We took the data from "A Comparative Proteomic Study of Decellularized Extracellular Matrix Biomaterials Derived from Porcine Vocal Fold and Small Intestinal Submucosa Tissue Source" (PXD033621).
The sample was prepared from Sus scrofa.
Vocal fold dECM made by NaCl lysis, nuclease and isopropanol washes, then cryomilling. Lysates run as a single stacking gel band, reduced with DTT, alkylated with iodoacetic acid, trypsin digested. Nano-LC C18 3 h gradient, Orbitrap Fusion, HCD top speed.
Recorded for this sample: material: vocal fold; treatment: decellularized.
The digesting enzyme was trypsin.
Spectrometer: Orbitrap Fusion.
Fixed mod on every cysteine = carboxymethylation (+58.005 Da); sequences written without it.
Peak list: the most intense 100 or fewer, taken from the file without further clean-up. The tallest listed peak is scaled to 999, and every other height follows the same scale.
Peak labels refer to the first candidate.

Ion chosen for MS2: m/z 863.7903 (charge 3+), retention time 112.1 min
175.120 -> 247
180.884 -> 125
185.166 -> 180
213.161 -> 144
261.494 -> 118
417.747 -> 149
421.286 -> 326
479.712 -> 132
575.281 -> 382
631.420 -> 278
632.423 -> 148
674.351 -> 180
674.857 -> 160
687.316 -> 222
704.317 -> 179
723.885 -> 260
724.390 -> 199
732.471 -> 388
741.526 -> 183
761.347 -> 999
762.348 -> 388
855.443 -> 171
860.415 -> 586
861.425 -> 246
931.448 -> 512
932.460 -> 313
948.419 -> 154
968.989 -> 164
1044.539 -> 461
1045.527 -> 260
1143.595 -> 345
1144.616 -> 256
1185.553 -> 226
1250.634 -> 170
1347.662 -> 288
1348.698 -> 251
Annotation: y1 = 175.12 | int(VI-CO) = 185.17 | int(VI) = 213.16 | b4 = 421.29 | y5 = 575.28 | b6 = 631.42 | b6 isotope = 632.42 | y6 = 704.32 | b7 = 732.47 | y7 = 761.35 | y7 isotope = 762.35 | y8 = 860.42 | y8 isotope = 861.43 | y9 = 931.45 | y9 isotope = 932.46 | y10 = 1044.54 | y11 = 1143.60 | b11-H2O = 1144.62
Possible sequences:
1. LPPLPITPGM(+15.99)EGAGVVIAVGEGVEDR (prob. 0.90)
Monoisotopic mass: 2588.3520 Da; Precursor error: -1.1 ppm; Bond coverage: 11 of 25; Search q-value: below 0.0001; Order not fixed by the main ion series: L1-L4, P5-I6, P8-V15, G22-D25